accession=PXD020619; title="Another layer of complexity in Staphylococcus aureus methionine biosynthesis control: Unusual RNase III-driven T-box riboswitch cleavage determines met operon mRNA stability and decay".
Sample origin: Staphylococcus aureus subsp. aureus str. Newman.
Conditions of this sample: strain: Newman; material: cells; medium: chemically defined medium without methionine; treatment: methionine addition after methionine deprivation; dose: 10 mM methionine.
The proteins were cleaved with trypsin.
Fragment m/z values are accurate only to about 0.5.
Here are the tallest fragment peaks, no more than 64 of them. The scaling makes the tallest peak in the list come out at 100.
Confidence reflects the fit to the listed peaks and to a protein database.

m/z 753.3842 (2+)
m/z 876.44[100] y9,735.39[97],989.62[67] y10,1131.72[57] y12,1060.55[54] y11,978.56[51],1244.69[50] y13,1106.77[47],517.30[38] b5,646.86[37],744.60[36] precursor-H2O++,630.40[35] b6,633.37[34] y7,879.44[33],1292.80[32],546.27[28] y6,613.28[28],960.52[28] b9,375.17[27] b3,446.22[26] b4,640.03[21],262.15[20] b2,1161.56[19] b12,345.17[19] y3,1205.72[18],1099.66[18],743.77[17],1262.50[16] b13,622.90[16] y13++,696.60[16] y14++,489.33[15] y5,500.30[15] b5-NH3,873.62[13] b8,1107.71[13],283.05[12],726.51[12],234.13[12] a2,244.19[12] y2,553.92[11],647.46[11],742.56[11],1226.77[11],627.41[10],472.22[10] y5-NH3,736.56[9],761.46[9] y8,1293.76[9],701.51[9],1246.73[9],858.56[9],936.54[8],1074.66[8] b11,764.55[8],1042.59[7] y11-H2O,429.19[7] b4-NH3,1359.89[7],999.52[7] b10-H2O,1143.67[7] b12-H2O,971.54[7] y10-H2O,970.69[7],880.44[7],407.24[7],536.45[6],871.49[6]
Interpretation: [Carbamidomethyl]-GFIAALDQSGGSTPK
Conf.: probable
PTMs: carbamidomethylation on the N-terminus
Calculated monoisotopic mass: 1504.7522 Da
Precursor mass error: +1.1 ppm
Share of listed intensity explained: 58%
Source protein: Fructose-bisphosphate aldolase class 1 (fda, A6QK93)
Location: 14-28
Observed mass: 1504.754 Da
Order not fixed by the main ion series: P14-K15